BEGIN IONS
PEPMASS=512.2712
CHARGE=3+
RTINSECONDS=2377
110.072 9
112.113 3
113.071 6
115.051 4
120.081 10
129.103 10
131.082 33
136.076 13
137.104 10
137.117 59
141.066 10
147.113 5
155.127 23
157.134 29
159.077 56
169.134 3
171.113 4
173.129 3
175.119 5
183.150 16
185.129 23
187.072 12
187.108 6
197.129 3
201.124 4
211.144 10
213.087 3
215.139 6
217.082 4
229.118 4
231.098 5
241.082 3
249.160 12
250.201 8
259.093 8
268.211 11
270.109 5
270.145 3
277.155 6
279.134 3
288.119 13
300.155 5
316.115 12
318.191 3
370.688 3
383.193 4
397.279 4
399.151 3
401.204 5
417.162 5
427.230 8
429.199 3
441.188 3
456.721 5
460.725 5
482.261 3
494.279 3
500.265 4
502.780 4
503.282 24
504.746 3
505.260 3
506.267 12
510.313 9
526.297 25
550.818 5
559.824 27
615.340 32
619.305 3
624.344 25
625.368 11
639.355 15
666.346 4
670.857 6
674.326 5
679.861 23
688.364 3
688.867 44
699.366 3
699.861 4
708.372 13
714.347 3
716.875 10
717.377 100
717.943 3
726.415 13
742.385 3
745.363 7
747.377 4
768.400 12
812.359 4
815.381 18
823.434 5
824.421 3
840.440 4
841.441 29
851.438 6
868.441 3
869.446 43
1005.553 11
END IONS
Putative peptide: TGEELK[+8.0142]TEENQLK[+8.0142], secure, 99%
Formula: C51[13C]12H107N13[15N]4O26
Precursor mass error: +3.9 ppm
Matched intensity: 60%
From protein: Apoptosis inhibitor 5 homolog (cass, Q9V431)
Location: 403-415
Species: Drosophila melanogaster
What each peak is: 131.082: a2, 137.117: y1-H2O, 141.066: b2-H2O, 155.127: y1, 159.077: b2, 187.072: GE internal, 213.087: TE-H2O internal, 231.098: TE internal, 241.082: EE-H2O internal, 250.201: y2-H2O, 259.093: EE internal, 268.211: y2, 270.109: b3-H2O, 288.119: b3, 316.115: GEE internal, 399.151: b4-H2O, 417.162: b4, 429.199: GEEL internal, 494.279: y8-H2O^2+, 503.282: y8^2+, 506.267: prec-H2O^3+, 510.313: y4, 550.818: y9-H2O^2+, 559.824: y9^2+, 615.340: y10-H2O^2+, 624.344: y10^2+, 639.355: y5, 679.861: y11-H2O^2+, 688.867: y11^2+, 708.372: y12-H2O^2+, 717.377: y12^2+, 768.400: y6, 851.438: y7-H2O, 869.446: y7, 1005.553: y8

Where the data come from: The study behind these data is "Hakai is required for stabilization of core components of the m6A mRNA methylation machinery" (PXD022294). Organism(s): Drosophila melanogaster. Sample conditions: strain: S2R+; material: cells; silac mix: Hakai knockdown (heavy) vs lacZ control knockdown (light), forward. The digestion used trypsin. The measurements used Q Exactive Plus as the mass spectrometer and HCD for fragmentation.